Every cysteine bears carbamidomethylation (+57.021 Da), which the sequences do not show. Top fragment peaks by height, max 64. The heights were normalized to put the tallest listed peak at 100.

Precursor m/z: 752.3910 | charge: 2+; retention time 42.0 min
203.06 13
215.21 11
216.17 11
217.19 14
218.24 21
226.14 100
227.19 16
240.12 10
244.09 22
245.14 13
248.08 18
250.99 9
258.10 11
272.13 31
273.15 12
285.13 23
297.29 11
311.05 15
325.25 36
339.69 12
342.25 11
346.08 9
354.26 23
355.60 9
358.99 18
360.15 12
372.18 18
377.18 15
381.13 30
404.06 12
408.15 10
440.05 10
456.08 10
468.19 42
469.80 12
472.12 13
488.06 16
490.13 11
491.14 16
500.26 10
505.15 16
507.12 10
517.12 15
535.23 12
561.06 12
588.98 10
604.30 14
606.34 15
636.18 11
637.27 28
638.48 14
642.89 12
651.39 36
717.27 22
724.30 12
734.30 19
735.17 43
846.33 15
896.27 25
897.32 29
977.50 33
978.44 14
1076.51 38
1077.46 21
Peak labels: 1076.51 y9; 651.39 y11^2+; 977.50 y8; 272.13 a3; 717.27 y6; 1077.46 y9 13C; 248.08 y2; 505.15 y4; 377.18 y3; 846.33 y7; 604.30 y5; 978.44 y8 13C; 203.06 b2
Likeliest peptide: TTPQVMELVQETK (confidence 0.99)
Molecular formula: C64H110N16O23S
Calculated mass: 1502.7650 Da
Mass error: +1.6 ppm
Intensity explained: 24%
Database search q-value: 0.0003
Taxon: Bacillus subtilis
Observed mass: 1502.767 Da

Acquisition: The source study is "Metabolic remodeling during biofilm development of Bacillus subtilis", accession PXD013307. In terms of species, the sample is from Bacillus subtilis subsp. subtilis NCIB 3610 = ATCC 6051 = DSM 10. Sample details: strain: NCIB 3610; material: pellicle biofilm cells; time: 28 h. Digestion was done with trypsin. Fragmentation by HCD. MS2 resolution: low (0.5 m/z tolerance).